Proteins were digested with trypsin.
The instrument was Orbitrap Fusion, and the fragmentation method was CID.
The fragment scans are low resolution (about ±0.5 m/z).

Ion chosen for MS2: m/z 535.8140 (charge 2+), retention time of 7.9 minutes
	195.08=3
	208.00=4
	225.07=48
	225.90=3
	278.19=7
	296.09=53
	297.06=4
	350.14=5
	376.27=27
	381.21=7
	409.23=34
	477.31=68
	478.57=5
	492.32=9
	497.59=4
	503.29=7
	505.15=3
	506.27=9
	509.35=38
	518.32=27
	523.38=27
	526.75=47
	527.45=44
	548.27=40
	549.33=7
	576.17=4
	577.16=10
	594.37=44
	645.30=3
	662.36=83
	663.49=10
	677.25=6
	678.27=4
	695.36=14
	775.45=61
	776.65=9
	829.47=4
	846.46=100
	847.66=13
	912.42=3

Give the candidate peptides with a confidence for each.
SHALNATK(tmt)
Chance of being right: 0.99

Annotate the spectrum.
- b2, 225.07
- b3-H2O, 278.19
- b3, 296.09
- y1, 376.27
- a4, 381.21
- b4, 409.23
- y2, 477.31
- y7++, 492.32
- b5-H2O, 505.15
- b5-NH3, 506.27
- b5, 523.38
- parent-H2O++, 526.75
- y3, 548.27
- y3 isotope, 549.33
- b6-H2O, 576.17
- b6-NH3, 577.16
- b6, 594.37
- y4-NH3, 645.30
- y4, 662.36
- y4 isotope, 663.49
- b7-H2O, 677.25
- b7, 695.36
- y5, 775.45
- y5 isotope, 776.65
- y6-NH3, 829.47
- y6, 846.46
- y6 isotope, 847.66

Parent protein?
Large ribosomal subunit protein bL28 (rpmB, P0A7M4), residues 19 to 26.

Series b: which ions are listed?
b2, b3, b4, b5, b6 and b7.